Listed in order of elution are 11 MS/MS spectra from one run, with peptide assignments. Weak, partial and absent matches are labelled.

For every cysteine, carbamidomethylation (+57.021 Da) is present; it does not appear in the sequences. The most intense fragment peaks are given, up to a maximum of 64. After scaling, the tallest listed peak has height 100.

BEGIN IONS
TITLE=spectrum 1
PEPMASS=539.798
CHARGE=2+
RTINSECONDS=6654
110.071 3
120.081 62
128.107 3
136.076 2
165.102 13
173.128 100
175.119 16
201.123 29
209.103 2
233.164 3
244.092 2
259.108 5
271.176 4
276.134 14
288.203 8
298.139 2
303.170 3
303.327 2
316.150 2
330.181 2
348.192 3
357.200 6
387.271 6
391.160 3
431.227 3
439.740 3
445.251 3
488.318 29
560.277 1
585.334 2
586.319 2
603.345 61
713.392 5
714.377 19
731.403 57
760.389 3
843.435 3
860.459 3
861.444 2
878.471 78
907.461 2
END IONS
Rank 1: SLFQDTVIR
Confidence in the match: 99%
Ions assigned: 175.119 y1 +R, 288.203 y2 +I, 387.271 y3 +V, 488.318 y4 +T, 603.345 y5 +D, 731.403 y6 +Q, 878.471 y7 +F, 439.740 y7 2+, 201.123 b2 +SL, 348.192 b3 +F, 271.176 y2-NH3, 585.334 y5-H2O, 586.319 y5-NH3, 713.392 y6-H2O, 714.377 y6-NH3, 357.200 y6-H2O 2+, 860.459 y7-H2O, 861.444 y7-NH3, 431.227 y7-NH3 2+, 330.181 b3-H2O, 173.128 a2, 244.092 internal QD, 276.134 internal FQ, 298.139 internal DTV-H2O, 316.150 internal DTV, 391.160 internal FQD, 120.081 immonium F

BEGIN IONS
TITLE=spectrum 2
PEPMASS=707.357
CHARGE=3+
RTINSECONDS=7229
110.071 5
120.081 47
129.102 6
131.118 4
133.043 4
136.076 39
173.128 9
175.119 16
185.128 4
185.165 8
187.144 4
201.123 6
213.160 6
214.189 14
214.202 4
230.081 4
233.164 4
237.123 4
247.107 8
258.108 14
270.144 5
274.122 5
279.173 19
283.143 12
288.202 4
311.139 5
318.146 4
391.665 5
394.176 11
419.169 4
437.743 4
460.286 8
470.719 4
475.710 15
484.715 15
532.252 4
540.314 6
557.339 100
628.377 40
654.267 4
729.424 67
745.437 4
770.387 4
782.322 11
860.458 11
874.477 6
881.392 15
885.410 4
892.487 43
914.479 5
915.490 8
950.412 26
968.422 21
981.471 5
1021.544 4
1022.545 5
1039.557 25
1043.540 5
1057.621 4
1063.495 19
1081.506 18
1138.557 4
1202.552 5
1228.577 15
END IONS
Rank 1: not identified

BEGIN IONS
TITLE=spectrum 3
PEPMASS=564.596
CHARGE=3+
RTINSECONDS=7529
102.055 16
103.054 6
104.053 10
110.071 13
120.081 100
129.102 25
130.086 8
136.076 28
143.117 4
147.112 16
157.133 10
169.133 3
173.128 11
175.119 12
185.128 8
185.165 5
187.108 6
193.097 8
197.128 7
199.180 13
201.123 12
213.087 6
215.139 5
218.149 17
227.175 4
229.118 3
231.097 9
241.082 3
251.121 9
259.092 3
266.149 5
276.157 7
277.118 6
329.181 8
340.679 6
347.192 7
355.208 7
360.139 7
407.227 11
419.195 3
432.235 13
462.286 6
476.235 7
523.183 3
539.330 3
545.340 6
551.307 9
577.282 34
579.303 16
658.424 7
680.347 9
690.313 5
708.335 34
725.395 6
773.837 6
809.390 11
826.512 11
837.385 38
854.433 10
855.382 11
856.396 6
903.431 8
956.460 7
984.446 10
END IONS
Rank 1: no confident match

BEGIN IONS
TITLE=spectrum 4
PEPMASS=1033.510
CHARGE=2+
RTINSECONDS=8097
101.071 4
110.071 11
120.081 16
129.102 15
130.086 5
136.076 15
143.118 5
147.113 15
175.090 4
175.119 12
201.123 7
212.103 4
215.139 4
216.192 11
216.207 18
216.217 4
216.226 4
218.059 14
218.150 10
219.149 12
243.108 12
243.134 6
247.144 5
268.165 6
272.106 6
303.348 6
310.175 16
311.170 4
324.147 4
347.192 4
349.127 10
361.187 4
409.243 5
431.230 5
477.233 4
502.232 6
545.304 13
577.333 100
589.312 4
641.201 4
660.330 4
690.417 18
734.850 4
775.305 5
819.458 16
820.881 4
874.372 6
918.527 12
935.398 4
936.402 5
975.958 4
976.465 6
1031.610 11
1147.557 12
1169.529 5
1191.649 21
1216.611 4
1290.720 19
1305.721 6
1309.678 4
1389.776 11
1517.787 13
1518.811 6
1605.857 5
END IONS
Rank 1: GCNQSEVVCLVEIPAVYK picked at isotope +1
Confidence in the match: 99%
Ions assigned: 147.113 y1 +K, 310.175 y2 +Y, 409.243 y3 +V, 577.333 y5 +PA, 690.417 y6 +I, 819.458 y7 +E, 918.527 y8 +V, 1031.610 y9 +L, 1191.649 y10 +C, 1290.720 y11 +V, 1389.776 y12 +V, 1518.811 y13 +E, 1605.857 y14 +S, 218.059 b2 +GC, 775.305 b7, 874.372 b8 +V, 129.102 y1-H2O, 130.086 y1-NH3, 215.139 internal EI-CO, 243.108 internal NQ, 243.134 internal EI, 268.165 internal PAV, 431.230 internal PAVY, 502.232 internal CLVE, 101.071 immonium Q, 136.076 immonium Y

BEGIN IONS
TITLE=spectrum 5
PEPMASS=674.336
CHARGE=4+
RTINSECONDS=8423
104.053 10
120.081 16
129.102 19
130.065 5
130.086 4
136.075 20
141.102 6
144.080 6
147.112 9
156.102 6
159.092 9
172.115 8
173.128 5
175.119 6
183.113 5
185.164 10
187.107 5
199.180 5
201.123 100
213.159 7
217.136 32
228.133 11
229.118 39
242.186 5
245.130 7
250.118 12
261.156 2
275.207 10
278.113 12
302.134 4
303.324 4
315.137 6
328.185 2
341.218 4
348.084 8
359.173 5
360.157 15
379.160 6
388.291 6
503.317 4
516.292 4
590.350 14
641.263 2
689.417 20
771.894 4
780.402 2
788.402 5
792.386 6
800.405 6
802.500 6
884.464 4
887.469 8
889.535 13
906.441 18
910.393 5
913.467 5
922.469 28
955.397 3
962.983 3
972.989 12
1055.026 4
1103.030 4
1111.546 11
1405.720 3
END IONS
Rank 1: unassigned

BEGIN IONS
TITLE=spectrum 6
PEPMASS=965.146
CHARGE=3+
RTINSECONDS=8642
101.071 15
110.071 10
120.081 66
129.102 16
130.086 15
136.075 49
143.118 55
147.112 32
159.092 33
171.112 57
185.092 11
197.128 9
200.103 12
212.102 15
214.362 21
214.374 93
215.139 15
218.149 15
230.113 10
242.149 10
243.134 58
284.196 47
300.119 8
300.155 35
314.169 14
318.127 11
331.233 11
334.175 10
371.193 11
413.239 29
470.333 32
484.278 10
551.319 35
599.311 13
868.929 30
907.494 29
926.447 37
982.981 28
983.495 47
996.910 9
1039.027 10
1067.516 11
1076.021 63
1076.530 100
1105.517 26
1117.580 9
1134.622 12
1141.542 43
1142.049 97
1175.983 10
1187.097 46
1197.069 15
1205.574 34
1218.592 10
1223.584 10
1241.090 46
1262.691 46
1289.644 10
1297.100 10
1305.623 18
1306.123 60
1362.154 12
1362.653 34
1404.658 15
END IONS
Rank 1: AVIEAQMWLDASWENREEAIGYLAK
Confidence in the match: 90%
Ions assigned: 147.112 y1 +K, 218.149 y2 +A, 331.233 y3 +L, 551.319 y5 +GY, 868.929 y15 2+, 926.447 y16 2+ +D, 982.981 y17 2+ +L, 1076.021 y18 2+ +W, 1141.542 y19 2+ +M, 1205.574 y20 2+ +Q, 1241.090 y21 2+ +A, 1305.623 y22 2+ +E, 1362.154 y23 2+ +I, 171.112 b2 +AV, 284.196 b3 +I, 413.239 b4 +E, 484.278 b5 +A, 129.102 y1-H2O, 130.086 y1-NH3, 1067.516 y18-NH3 2+, 1197.069 y20-NH3 2+, 1297.100 y22-NH3 2+, 143.118 a2, 200.103 internal AQ, 215.139 internal IE-CO, 242.149 internal AIG, 243.134 internal IE, 300.155 internal LDA, 314.169 internal IEA, 318.127 internal MW, 334.175 internal IGY, 371.193 internal EAIG, 101.071 immonium Q, 136.075 immonium Y, 159.092 immonium W, 1076.530 y18 2+ iso1, 1142.049 y19 2+ iso1, 1362.653 y23 2+ iso1

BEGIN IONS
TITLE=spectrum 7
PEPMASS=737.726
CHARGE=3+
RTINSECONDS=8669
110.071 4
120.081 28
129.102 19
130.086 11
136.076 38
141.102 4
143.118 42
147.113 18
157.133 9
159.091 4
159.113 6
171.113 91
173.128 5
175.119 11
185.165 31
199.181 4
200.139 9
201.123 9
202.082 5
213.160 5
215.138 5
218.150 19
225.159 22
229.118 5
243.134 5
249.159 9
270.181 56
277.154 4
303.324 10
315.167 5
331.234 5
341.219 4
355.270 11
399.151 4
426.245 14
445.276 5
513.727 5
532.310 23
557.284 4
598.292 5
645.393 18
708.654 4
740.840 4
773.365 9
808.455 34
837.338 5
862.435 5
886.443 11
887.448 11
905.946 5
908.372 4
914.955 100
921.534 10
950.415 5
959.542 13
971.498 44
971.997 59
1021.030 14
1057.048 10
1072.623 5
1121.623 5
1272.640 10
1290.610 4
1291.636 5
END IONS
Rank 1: VAVIGGGNTAVEEALYLSNIAK with a sodium ion in place of a proton (+21.982 Da); the site is not settled
Confidence in the match: 90%
Ions assigned: 147.113 y1 +K, 218.150 y2 +A, 331.234 y3 +I, 445.276 y4 +N, 532.310 y5 +S, 645.393 y6 +L, 808.455 y7 +Y, 921.534 y8 +L, 1121.623 y10 +EA, 1272.640 y11 +E[+21.9819], 886.443 y17 2+, 914.955 y18 2+ +G, 971.498 y19 2+ +I, 1021.030 y20 2+ +V, 171.113 b2 +VA, 270.181 b3 +V, 129.102 y1-H2O, 130.086 y1-NH3, 200.139 y2-H2O, 201.123 y2-NH3, 905.946 y18-H2O 2+, 143.118 a2, 185.165 internal VI-CO, 202.082 internal SN, 213.160 internal VI, 249.159 internal LY-CO, 277.154 internal LY, 315.167 internal LSN, 341.219 internal AVIG, 136.076 immonium Y, 971.997 y19 2+ iso1

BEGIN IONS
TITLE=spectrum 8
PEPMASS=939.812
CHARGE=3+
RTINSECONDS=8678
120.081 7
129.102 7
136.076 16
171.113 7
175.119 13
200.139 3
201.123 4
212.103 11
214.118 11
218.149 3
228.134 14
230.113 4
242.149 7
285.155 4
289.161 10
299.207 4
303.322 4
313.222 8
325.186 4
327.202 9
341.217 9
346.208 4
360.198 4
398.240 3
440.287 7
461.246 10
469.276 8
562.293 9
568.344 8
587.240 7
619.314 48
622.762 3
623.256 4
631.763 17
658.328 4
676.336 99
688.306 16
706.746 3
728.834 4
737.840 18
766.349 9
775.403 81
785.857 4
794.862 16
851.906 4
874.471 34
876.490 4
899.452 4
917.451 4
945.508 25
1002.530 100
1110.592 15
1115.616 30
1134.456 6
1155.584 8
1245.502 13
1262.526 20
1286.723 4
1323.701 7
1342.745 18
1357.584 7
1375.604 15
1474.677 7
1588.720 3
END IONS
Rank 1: NADGTTNN[+0.9840]TQTAAVIGGLLGAVVGGTTANR picked at isotope +2
Confidence in the match: 35%
Lower-ranked matches: NADGTTN[+0.9840]NTQTAAVIGGLLGAVVGGTTANR picked at isotope +2 (prob. 30%); N[+0.9840]ADGTTNNTQTAAVIGGLLGAVVGGTTANR picked at isotope +2 (prob. 15%); NADGTTNNTQ[+0.9840]TAAVIGGLLGAVVGGTTANR picked at isotope +2 (prob. 10%)
Ions assigned under the best match: 175.119 y1 +R, 289.161 y2 +N, 360.198 y3 +A, 461.246 y4 +T, 562.293 y5 +T, 619.314 y6 +G, 676.336 y7 +G, 775.403 y8 +V, 874.471 y9 +V, 945.508 y10 +A, 1002.530 y11 +G, 1115.616 y12 +L, 1342.745 y15 +GGL, 658.328 y7-H2O, 171.113 internal AV, 212.103 internal TQ-H2O, 214.118 internal VGG, 228.134 internal IGG, 230.113 internal TQ, 242.149 internal AAV, 327.202 internal VIGG, 341.217 internal AVIG

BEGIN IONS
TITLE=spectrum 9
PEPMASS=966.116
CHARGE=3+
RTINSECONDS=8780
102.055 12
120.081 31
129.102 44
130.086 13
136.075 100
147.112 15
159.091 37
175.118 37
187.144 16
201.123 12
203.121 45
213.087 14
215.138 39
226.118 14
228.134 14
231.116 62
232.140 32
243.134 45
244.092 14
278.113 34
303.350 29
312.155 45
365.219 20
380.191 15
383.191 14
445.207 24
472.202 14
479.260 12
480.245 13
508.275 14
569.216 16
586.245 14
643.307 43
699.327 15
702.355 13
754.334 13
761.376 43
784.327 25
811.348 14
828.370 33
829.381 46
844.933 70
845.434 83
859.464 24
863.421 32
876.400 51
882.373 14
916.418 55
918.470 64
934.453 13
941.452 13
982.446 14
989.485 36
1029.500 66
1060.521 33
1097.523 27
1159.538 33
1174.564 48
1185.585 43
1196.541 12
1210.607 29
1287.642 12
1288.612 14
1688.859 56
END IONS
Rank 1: no reliable match

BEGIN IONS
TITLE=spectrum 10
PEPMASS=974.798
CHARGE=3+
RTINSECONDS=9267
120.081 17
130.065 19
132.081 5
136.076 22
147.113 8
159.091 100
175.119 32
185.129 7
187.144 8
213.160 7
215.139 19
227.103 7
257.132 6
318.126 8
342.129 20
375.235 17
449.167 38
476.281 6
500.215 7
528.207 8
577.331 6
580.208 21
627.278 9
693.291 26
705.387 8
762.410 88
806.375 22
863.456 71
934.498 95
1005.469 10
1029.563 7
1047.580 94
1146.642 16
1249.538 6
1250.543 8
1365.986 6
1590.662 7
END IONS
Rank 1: MMWMILQADEPEDWVIATGQTTSVR[+14.0157]
Confidence in the match: 55%
Lower-ranked matches: other (prob. 45%)
Ions assigned: 375.235 y3 +SVR[+14.0157], 476.281 y4 +T, 577.331 y5 +T, 705.387 y6 +Q, 762.410 y7 +G, 863.456 y8 +T, 934.498 y9 +A, 1047.580 y10 +I, 1146.642 y11 +V, 449.167 b3 +MMW, 580.208 b4 +M, 693.291 b5 +I, 806.375 b6 +L, 1005.469 b8 +QA, 1249.538 b10 +DE, 1590.662 b13 +PED, 1029.563 y10-H2O, 185.129 internal IA, 213.160 internal VI, 227.103 internal EP, 318.126 internal MW, 342.129 internal DEP, 528.207 internal PEDW, 627.278 internal PEDWV, 159.091 immonium W, 1250.543 b10 iso1

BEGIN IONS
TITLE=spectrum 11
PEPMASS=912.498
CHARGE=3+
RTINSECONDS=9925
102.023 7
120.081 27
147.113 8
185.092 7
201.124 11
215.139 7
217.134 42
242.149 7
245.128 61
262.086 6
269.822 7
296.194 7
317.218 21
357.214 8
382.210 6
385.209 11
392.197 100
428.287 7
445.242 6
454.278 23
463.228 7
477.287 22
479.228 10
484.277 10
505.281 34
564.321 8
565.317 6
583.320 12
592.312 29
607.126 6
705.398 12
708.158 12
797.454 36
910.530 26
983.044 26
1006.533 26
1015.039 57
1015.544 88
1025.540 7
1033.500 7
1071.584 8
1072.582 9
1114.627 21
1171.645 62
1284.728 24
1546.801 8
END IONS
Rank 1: ISPFFIPSSLVNM[+15.9949]LGGFITIEHGIK picked at isotope +2
Confidence in the match: 95%
Ions assigned: 147.113 y1 +K, 317.218 y3 +GI, 454.278 y4 +H, 583.320 y5 +E, 797.454 y7 +TI, 910.530 y8 +I, 1114.627 y10 +GF, 1171.645 y11 +G, 1284.728 y12 +L, 1015.039 y19 2+, 1071.584 y20 2+ +I, 201.124 b2 +IS, 445.242 b4 +PF, 592.312 b5 +F, 705.398 b6 +I, 565.317 y5-H2O, 983.044 y19-CH4SO 2+, 1006.533 y19-NH3 2+, 564.321 a5, 185.092 internal SP, 215.139 internal IT, 217.134 internal PF-CO, 245.128 internal PF, 262.086 internal NM[+15.9949], 385.209 internal IPSS, 392.197 internal PFF, 479.228 internal SPFF, 484.277 internal PSSLV, 505.281 internal PFFI, 120.081 immonium F, 1015.544 y19 2+ iso1

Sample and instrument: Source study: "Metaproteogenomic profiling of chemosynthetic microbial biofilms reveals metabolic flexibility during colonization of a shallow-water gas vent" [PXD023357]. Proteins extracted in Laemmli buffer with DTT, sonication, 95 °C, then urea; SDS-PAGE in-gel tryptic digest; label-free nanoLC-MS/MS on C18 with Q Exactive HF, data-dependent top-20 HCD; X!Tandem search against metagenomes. Enzyme used for proteolysis: trypsin.